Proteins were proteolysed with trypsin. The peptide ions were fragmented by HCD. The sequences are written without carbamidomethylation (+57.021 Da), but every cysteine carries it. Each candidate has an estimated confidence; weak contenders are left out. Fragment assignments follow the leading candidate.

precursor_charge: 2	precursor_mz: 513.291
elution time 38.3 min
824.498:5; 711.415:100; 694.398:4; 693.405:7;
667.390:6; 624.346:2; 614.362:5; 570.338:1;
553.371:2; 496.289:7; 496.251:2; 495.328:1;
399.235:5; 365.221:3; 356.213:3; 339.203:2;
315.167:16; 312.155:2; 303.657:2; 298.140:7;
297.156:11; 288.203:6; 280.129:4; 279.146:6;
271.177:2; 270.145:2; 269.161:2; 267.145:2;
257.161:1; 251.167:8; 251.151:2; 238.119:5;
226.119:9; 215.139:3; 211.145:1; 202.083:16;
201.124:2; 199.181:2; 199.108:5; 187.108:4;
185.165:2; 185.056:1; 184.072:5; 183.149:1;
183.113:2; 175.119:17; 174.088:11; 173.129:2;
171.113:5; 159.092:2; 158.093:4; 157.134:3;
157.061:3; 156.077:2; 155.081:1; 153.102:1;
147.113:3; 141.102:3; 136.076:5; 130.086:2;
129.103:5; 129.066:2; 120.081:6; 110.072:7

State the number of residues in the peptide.
Residue count: 9.

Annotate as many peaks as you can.
175.119: y1, 288.203: y2, 257.161: y4++, 614.362: y5, 711.415: y6, 356.213: y6++, 824.498: y7, 202.083: b2, 315.167: b3, 158.093: y1-NH3, 271.177: y2-NH3, 399.235: y3-NH3, 496.289: y4-NH3, 693.405: y6-H2O, 184.072: b2-H2O, 185.056: b2-NH3, 297.156: b3-H2O, 298.140: b3-NH3, 174.088: a2, 171.113: int. PT-CO, 173.129: int. SL-CO, 183.113: int. SL-H2O, 183.149: int. LP-CO, 199.108: int. PT, 201.124: int. SL, 211.145: int. LP, 226.119: int. PQ, 339.203: int. PQL

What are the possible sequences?
NSLPTPQLR (confidence 0.99)

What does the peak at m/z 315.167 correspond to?
At m/z 315.167: b3, corresponding to the first 3 residues (NSL), charge 1+.

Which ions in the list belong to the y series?
y1, y2, y4, y5, y6 and y7.

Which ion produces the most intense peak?
The annotation at m/z 711.415 is y6, which stands for the last 6 residues (PTPQLR), charge 1+.